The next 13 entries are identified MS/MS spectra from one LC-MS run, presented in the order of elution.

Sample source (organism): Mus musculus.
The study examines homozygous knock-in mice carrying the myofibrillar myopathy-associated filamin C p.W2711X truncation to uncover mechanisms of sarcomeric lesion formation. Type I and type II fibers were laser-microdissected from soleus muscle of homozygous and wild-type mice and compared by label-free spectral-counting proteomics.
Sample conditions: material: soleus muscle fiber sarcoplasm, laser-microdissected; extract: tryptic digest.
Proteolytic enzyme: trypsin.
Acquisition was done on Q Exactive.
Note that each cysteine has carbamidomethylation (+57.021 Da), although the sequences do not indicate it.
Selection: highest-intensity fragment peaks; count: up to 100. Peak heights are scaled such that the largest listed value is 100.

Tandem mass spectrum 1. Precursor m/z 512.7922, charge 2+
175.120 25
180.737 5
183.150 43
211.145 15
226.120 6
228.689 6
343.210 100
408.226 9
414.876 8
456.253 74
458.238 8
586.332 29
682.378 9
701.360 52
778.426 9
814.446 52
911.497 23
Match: LPLDKDPAR, probability 0.99
Elemental formula: C45H77N13O14
Monoisotopic mass: 1023.5713 Da
Intensity explained: 91%
Taxon: Mus musculus
Residues the ladder does not order: P7-A8
Peak assignments: y1 175.12 | y3 343.21 | y4 458.24 | y5 586.33 | y6 701.36 | y7 814.45 | y8 911.50 | y8^2 456.25 | b2 211.15 | b6 682.38 | a2 183.15

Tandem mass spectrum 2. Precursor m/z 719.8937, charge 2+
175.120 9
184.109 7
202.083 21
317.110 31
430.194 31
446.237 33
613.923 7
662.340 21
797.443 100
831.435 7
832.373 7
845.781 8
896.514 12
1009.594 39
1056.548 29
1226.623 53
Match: NSDIIVPHKYPR, probability 0.99
Elemental formula: C65H103N19O18
Monoisotopic mass: 1437.7728 Da
Intensity explained: 59%
Taxon: Mus musculus
Residues the ladder does not order: N1-S2, P7-P11
Peak assignments: y1 175.12 | y6 797.44 | y7 896.51 | y8 1009.59 | b2 202.08 | b3 317.11 | b4 430.19

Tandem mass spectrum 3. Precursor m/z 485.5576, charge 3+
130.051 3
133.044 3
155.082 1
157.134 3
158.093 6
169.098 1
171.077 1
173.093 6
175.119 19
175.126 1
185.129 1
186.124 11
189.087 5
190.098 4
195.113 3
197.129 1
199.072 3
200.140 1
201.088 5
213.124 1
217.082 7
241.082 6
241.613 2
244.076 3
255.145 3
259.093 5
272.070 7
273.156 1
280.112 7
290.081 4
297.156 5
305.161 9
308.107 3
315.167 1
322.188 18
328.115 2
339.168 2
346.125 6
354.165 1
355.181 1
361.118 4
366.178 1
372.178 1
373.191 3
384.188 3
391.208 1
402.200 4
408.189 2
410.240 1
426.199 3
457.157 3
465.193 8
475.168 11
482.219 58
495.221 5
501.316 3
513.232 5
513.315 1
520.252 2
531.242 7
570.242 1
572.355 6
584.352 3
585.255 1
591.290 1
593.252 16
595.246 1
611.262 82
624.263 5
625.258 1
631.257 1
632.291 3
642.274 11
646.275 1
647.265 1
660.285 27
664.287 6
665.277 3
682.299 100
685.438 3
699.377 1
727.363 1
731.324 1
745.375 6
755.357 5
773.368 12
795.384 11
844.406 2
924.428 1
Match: GKSEEELAECFR, probability 0.99
Elemental formula: C60H95N17O23S
Monoisotopic mass: 1453.6507 Da
Intensity explained: 86%
Taxon: Mus musculus
Residues the ladder does not order: G1-K2
Peak assignments: y1 175.12 | y2 322.19 | y3 482.22 | y3^2 241.61 | y4 611.26 | y5 682.30 | y6 795.38 | y7 924.43 | b2 186.12 | b3 273.16 | b4 402.20 | b5 531.24 | b6 660.29 | b7 773.37 | b8 844.41 | y1-NH3 158.09 | y2-NH3 305.16 | y3-NH3 465.19 | y4-H2O 593.25 | y5-H2O 664.29 | y5-NH3 665.28 | b2-NH3 169.10 | b3-H2O 255.15 | b4-H2O 384.19 | b5-H2O 513.23 | b6-H2O 642.27 | b7-H2O 755.36 | a6 632.29 | a7 745.38 | internal-LA-CO 157.13 | internal-AE-CO 173.09 | internal-LA 185.13 | internal-SE-CO 189.09 | internal-SE-H2O 199.07 | internal-AE 201.09 | internal-SE 217.08 | internal-EE-H2O 241.08 | internal-EE 259.09 | internal-EC-H2O 272.07 | internal-CF-CO 280.11 | internal-EC 290.08 | internal-CF 308.11 | internal-SEE-H2O 328.12 | internal-SEE 346.13 | internal-EEL-H2O 354.17 | internal-AEC 361.12 | internal-EEL 372.18 | internal-SEEE 475.17 | imm. C(cam) 133.04

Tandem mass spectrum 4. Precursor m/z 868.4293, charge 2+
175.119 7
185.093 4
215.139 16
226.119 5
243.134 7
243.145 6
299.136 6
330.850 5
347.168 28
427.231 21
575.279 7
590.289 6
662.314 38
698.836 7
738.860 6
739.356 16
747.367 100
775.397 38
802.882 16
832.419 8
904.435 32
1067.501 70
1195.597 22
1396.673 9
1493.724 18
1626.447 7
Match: LEPSNKYEISIDGDR, probability 0.99
Elemental formula: C74H118N20O28
Monoisotopic mass: 1734.8424 Da
Intensity explained: 92%
Taxon: Mus musculus
Residues the ladder does not order: L1-E2, S4-N5, I11-D12, G13-D14
Peak assignments: y1 175.12 | y3 347.17 | y5 575.28 | y6 662.31 | y7 775.40 | y8 904.44 | y9 1067.50 | y10 1195.60 | y12 1396.67 | y12^2 698.84 | y13 1493.72 | y13^2 747.37 | b2 243.13 | b7 832.42 | y13-NH3^2 738.86 | y14-H2O^2 802.88 | a2 215.14 | internal-PS 185.09 | internal-NK 243.15 | internal-PSN 299.14 | internal-PSNK 427.23

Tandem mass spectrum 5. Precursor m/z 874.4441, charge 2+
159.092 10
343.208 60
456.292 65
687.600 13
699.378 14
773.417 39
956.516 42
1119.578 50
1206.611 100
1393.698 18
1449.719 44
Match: VAQGWSYSAVQDIPAR, probability 0.90
Elemental formula: C78H118N22O24
Monoisotopic mass: 1746.8689 Da
Intensity explained: 85%
Taxon: Mus musculus
Residues the ladder does not order: V1-Q3, G4-W5, S8-V10, Q11-D12, P14-R16
Peak assignments: y3 343.21 | y4 456.29 | y6 699.38 | y9 956.52 | y10 1119.58 | y11 1206.61 | y13 1449.72 | imm. W 159.09

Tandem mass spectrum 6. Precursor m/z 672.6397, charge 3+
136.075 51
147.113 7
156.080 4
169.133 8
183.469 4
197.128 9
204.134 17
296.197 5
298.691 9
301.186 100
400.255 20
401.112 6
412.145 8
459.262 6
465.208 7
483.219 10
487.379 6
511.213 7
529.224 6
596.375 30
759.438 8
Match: EAGDGVFECEYYPVVPGK, probability 0.90
Elemental formula: C91H130N20O30S
Monoisotopic mass: 2014.8982 Da
Intensity explained: 89%
Taxon: Mus musculus
Residues the ladder does not order: E1-V6, F7-Y11, P13-V14
Peak assignments: y1 147.11 | y2 204.13 | y3 301.19 | y4 400.26 | y6 596.38 | y6^2 298.69 | y7 759.44 | b6 529.22 | b5-H2O 412.15 | b6-H2O 511.21 | internal-PV-CO 169.13 | internal-PV 197.13 | internal-PVV 296.20 | internal-YPVV 459.26 | imm. Y 136.08

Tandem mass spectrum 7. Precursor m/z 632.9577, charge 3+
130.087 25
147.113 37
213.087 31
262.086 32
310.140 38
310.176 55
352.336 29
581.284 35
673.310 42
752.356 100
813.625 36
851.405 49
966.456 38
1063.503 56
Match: NM[Oxidation]WAAFPPDVGGNVDYK, probability 0.90
Elemental formula: C86H121N21O26S
Monoisotopic mass: 1895.8512 Da
Intensity explained: 75%
Residues the ladder does not order: N1-M2, W3-P7, D9-V10, G11-D15
Peak assignments: y1 147.11 | y2 310.18 | y7 752.36 | y9 966.46 | y10 1063.50 | b2 262.09 | y1-NH3 130.09 | b6-CH4SO 673.31 | internal-PD 213.09 | internal-PPD 310.14

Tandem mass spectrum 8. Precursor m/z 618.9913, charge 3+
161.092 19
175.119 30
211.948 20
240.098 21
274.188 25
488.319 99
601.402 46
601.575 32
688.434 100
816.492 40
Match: TSAQFFVEEQSITIVR, probability 0.90
Elemental formula: C83H131N21O27
Monoisotopic mass: 1853.9523 Da
Intensity explained: 83%
Taxon: Mus musculus
Residues the ladder does not order: T1-E9, T13-I14
Peak assignments: y1 175.12 | y2 274.19 | y4 488.32 | y5 601.40 | y6 688.43 | y7 816.49 | a2 161.09

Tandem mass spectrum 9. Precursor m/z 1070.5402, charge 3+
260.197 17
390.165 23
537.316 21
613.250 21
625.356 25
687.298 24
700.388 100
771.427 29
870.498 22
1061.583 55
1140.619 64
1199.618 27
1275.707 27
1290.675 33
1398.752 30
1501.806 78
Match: VSAENENGEGTPSEIVVVAKDDVVAPDLDLK, probability 0.90
Elemental formula: C137H225N35O53
Monoisotopic mass: 3208.5987 Da
Intensity explained: 71%
Taxon: Mus musculus
Residues the ladder does not order: V1-E6, N7-E9, G10-T11, P12-V18, A19-K20, D21-V23, P26-D29, L30-K31
Peak assignments: y2 260.20 | y6 700.39 | y7 771.43 | y8 870.50 | y11 1199.62 | y13 1398.75 | y20^2 1061.58 | y22^2 1140.62 | y25^2 1290.68 | b6-NH3 613.25 | internal-PSEIVV 625.36

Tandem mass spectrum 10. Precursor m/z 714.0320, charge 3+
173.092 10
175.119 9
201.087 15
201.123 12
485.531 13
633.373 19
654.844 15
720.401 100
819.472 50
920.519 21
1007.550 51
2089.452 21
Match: AEVEEYDVVVSTVSPTFIR, probability 0.90
Elemental formula: C96H150N22O33
Monoisotopic mass: 2139.0736 Da
Intensity explained: 85%
Taxon: Mus musculus
Residues the ladder does not order: A1-E2, V3-V10, P15-I18
Peak assignments: y1 175.12 | y5 633.37 | y6 720.40 | y7 819.47 | y8 920.52 | y9 1007.55 | b2 201.09 | a2 173.09 | internal-TV 201.12

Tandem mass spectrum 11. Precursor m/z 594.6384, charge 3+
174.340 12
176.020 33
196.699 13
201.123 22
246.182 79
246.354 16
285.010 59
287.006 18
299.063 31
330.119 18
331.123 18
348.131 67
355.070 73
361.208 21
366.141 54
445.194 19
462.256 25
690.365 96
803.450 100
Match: MSFVNSEAILDITDVK, probability 0.90
Elemental formula: C78H128N18O27S
Monoisotopic mass: 1780.8917 Da
Intensity explained: 46%
Taxon: Mus musculus
Residues the ladder does not order: M1-I9, D11-I12, V15-K16
Peak assignments: y2 246.18 | y3 361.21 | y4 462.26 | y6 690.37 | y7 803.45 | internal-NSE 331.12 | internal-DITD 445.19

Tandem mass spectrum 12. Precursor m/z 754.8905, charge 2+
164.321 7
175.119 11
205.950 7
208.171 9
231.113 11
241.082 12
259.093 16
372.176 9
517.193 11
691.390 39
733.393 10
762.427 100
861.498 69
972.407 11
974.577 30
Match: EFEELVAFIQQR, probability 0.85
Elemental formula: C69H105N17O21
Monoisotopic mass: 1507.7671 Da
Intensity explained: 84%
Taxon: Mus musculus
Residues the ladder does not order: E1-E4, F8-Q11
Peak assignments: y1 175.12 | y5 691.39 | y6 762.43 | y7 861.50 | y8 974.58 | b4-H2O 517.19 | internal-EE-H2O 241.08 | internal-EE 259.09 | internal-EEL 372.18

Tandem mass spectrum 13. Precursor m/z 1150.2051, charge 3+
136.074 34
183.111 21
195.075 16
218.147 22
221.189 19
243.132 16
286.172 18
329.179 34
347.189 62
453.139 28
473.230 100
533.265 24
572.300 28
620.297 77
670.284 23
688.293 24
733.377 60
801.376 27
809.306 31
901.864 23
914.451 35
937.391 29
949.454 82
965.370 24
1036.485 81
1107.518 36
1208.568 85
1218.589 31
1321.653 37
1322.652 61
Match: SSEEEQQFSSEDYALAAALALTASSELSWEAK, probability 0.90
Elemental formula: C149H226N36O58
Monoisotopic mass: 3447.5842 Da
Intensity explained: 58%
Taxon: Mus musculus
Residues the ladder does not order: S1-F8, S9-A20, S25-E26, A31-K32
Peak assignments: y2 218.15 | y3 347.19 | y4 533.27 | y5 620.30 | y6 733.38 | y8 949.45 | y9 1036.49 | y10 1107.52 | y11 1208.57 | y12 1321.65 | b8 965.37 | y3-H2O 329.18 | internal-EL 243.13 | internal-ALT 286.17 | imm. Y 136.07